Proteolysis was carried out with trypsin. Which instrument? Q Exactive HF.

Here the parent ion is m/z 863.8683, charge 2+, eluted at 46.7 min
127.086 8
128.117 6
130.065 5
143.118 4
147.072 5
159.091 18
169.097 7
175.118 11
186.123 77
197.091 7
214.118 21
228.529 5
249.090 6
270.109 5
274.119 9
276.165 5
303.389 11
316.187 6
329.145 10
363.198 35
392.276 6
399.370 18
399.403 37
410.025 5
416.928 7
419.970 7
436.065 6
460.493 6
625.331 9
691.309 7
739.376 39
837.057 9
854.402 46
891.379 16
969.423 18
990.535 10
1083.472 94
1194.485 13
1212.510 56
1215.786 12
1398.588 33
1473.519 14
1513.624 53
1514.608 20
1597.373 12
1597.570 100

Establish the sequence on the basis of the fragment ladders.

The precursor, m/z 863.8683 with charge state 2+, has neutral mass 1725.722 Da.

The y ladder begins at 19.018 (water plus a proton) and is read from the C-terminus:
y1 175.118: +156.100 = R
y2 276.165: +101.047 = T
y3 363.198: +87.033 = S
y5 625.331: +262.133 = a mass that would fit V + Y
y6 739.376: +114.045 = N
y7 854.402: +115.026 = D
y8 969.423: +115.021 = D
y9 1083.472: +114.049 = N
y10 1212.510: +129.038 = E
y11 1398.588: +186.078 = W
y12 1513.624: +115.036 = D
From the last y ion to the whole peptide (MH+): 213.11 = a mass that would fit G + R, or N + V

Take a proton (1.007) as the start and read the b series from the N-terminus:
b2 214.118: +213.111 = a mass that would fit G + R, or N + V
b3 329.145: +115.027 = D

These singly charged ions give only part of the sequence: {213.111}DWENDDN{262.133}STR.

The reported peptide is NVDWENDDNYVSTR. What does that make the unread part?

213.111 Da is NV, whose residues add up to 213.111.
262.133 Da is YV, whose residues add up to 262.132.
Peptide mass: 1725.723 Da (calculated).

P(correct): 99%
Fragment ions: 1083.472 (y9), 186.123 (a2), 1212.510 (y10), 1513.624 (y12), 854.402 (y7), 739.376 (y6), 363.198 (y3), 1398.588 (y11), 214.118 (b2), 969.423 (y8), 159.091 (Imm-W), 1194.485 (y10-H2O), 175.118 (y1), 329.145 (b3), 625.331 (y5), 197.091 (b2-NH3), 276.165 (y2)